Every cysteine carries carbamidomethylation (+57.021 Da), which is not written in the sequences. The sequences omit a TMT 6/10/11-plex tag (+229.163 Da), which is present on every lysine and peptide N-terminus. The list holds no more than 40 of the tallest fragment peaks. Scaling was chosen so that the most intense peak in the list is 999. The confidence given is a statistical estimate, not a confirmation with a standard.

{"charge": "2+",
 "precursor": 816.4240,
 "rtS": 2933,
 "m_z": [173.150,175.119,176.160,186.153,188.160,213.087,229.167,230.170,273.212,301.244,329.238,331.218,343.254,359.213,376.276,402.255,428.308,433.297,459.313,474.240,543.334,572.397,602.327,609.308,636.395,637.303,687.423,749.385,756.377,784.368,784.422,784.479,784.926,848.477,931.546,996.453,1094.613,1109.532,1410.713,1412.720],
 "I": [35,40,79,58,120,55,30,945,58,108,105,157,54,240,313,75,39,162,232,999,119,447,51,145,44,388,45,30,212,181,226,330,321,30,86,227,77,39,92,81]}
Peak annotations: 376.276 y1, 636.395 y3, 848.477 y5, 359.213 b1, 474.240 b2, 637.303 b3, 784.368 b4, 996.453 b6, 1109.532 b7, 459.313 y2-CH4SO, 572.397 y3-CH4SO, 687.423 y4-CH4SO, 784.479 y5-CH4SO, 931.546 y6-CH4SO, 1094.613 y7-CH4SO, 331.218 a1, 609.308 a3, 756.377 a4, 784.422 parent-CH4SO++, 230.170 whole tag, 784.926 parent-CH4SO++ iso1
Likeliest peptide: EDYFPDLM(ox)K
P(correct): 0.99
Calculated mass: 1630.8318 Da; Precursor error: +1.0 ppm; Intensity explained: 80%; Bond coverage: 7 of 8; Species: Mus musculus; Neutral mass: 1630.833 Da; Stretches of unproven order: P5-D6

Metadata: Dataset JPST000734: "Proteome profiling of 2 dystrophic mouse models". The sample was taken from Mus musculus. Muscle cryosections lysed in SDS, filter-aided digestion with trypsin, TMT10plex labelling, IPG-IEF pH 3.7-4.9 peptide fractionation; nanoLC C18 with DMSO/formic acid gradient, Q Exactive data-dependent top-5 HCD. Sample details: strain: C57BL/6 background; material: tibialis anterior muscle; health: mixed: healthy and Duchenne muscular dystrophy models; time: 80 weeks of age; multiplexed genotypes: wild type, mdx, mdx52 (3 mice each); fraction: IEF fraction 16. Digestion enzyme: trypsin. Acquisition details: instrument Q Exactive, fragmentation HCD.